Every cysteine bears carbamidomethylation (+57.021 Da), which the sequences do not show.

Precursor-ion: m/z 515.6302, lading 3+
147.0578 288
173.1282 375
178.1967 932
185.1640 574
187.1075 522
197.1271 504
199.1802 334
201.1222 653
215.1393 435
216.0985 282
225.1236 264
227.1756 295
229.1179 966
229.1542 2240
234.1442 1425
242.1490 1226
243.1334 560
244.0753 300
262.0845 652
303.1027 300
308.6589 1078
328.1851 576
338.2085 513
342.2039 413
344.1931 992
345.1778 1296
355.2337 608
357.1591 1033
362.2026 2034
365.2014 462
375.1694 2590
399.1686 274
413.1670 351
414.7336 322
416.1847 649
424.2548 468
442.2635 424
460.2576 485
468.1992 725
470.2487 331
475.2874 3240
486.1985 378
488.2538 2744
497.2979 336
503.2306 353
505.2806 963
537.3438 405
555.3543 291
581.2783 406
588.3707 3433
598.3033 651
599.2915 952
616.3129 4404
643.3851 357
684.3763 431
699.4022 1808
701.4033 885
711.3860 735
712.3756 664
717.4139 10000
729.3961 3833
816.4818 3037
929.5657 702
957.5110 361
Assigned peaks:
a1	147.0578
internal SL-CO	173.1282
internal LL-CO	199.1802
internal SL	201.1222
internal EI-CO	215.1393
internal QS	216.0985
internal EI-H2O	225.1236
internal LL	227.1756
internal VE	229.1179
y2	234.1442
internal LQ	242.1490
internal EI	243.1334
b2-H2O	244.0753
b2	262.0845
internal LVE	342.2039
y3-H2O	344.1931
y3-NH3	345.1778
internal LLQ	355.2337
b3-H2O	357.1591
y3	362.2026
b3	375.1694
internal SLLQ	442.2635
a4	460.2576
y4	475.2874
b4	488.2538
y5	588.3707
b5-H2O	598.3033
b5-NH3	599.2915
b5	616.3129
y6-H2O	699.4022
a6	701.4033
b6-H2O	711.3860
b6-NH3	712.3756
y6	717.4139
b6	729.3961
y7	816.4818
y8	929.5657
b8	957.5110
Leading candidate: (carb)-MSLLQLVEILQSK - possible, 60%; or none of these - possible, 40%

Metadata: In terms of species, the sample is from Homo sapiens. Recorded for this sample: strain: HEK-293T; material: cells; genotype: Flag empty vector; treatment: anti-Flag immunoprecipitation; time: 48 h after transfection; extract: Flag M2-agarose pull-down, SDS-PAGE. Cleavage enzyme: trypsin. The instrument was Orbitrap Fusion Lumos, and the fragmentation method was HCD.